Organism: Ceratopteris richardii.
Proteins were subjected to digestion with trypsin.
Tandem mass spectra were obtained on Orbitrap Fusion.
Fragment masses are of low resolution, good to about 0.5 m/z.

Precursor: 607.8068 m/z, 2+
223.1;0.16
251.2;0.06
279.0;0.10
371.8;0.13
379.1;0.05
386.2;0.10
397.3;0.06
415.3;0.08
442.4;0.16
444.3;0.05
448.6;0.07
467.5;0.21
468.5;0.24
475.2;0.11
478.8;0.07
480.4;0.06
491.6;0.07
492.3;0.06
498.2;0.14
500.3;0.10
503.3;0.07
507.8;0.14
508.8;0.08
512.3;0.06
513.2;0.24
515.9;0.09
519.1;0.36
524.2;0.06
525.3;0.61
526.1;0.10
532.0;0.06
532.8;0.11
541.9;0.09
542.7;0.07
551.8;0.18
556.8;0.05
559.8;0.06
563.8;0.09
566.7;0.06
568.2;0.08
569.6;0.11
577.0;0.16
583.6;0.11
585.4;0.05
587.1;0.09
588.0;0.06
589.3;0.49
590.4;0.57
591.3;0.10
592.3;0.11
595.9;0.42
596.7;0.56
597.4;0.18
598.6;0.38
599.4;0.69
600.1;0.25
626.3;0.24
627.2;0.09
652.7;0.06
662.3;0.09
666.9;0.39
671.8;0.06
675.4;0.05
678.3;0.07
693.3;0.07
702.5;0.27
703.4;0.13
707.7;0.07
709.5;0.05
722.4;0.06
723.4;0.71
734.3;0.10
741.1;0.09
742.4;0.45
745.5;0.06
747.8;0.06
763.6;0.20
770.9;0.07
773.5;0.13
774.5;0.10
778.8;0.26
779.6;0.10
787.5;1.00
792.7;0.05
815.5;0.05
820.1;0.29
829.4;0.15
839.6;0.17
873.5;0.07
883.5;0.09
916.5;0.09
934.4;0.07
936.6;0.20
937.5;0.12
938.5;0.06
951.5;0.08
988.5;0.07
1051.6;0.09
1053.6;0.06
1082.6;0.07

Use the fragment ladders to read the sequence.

At charge 2+, a precursor m/z of 607.8068 gives a neutral mass of 1213.599 Da.

In the y series, reading runs from the C-terminus and begins at water plus a proton (19.018):
y 475.2: +456.2 = a gap, left open
y 589.3: +114.1 = N
y 702.5: +113.2 = L/I
y 773.5: +71.0 = A
y 936.6: +163.1 = Y
y 1051.6: +115.0 = D
Step from the last y ion to MH+: 163.0 = Y

Reading the b ions from the N-terminus, with a proton (1.007) as the start:
b2 279.0: +278.0 = a gap consistent with D + Y, or F + M, or M + M(+15.99)
b4 513.2: +234.2 = a gap consistent with A + Y, or F + S, or H + P, or M(+15.99) + S
b5 626.3: +113.1 = L/I

These singly charged ions give only part of the sequence: YDYALN(456.2 Da). Mass does not tell L from I, so L stands for either.

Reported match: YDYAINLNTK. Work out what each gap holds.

- LNTK: calculated 456.270, observed 456.2
Whole peptide: calculated 1213.598 Da, measured 1213.599.

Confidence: 99%
Matched peaks: a2 at 251.2; b2 at 279.0; y4 at 475.2; b4 at 513.2; y5 at 589.3; prec-H2O²⁺ at 598.6; b5 at 626.3; b5 iso1 at 627.2; y6 at 702.5; y6 iso1 at 703.4; b6-H2O at 722.4; y7 at 773.5; y8 at 936.6; y8 iso1 at 937.5; y9 at 1051.6